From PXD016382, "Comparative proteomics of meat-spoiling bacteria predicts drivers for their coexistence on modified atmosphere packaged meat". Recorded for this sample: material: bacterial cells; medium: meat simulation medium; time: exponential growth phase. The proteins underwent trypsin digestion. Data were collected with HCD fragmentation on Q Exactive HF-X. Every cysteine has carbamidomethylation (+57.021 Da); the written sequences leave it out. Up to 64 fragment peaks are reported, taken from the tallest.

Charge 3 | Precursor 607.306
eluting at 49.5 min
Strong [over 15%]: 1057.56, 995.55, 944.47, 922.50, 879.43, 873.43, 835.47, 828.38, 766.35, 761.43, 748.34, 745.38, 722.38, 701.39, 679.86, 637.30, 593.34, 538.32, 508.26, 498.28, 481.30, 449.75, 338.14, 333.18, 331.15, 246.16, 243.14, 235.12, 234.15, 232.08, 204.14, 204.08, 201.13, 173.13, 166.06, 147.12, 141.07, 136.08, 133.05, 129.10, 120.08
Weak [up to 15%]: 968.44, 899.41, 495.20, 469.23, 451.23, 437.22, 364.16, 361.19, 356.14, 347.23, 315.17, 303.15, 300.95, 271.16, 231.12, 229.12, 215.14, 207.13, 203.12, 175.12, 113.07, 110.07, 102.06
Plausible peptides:
* CAVMTFDPHPSMVLSK	0.90
Formula: C79H126N20O23S3
Explained intensity: 37%
Backbone bonds with an ion: 9 of 15
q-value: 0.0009
Measured neutral mass: 1818.896 Da
Residues whose order the peaks leave open: C1-A2, T5-D7, P10-V13
Fragment assignments: 147.12: y1; 234.15: y2; 347.23: y3; 761.43: y7; 449.75: y8^2; 995.55: y9; 498.28: y9^2; 679.86: y12^2; 745.38: y13^2; 232.08: b2; 331.15: b3; 129.10: y1-H2O; 215.14: y4-NH3^2; 828.38: b15-H2O^2; 133.05: a1; 204.08: a2; 303.15: a3; 364.16: int(TFD); 495.20: int(MTFD); 110.07: Imm-H; 120.08: Imm-F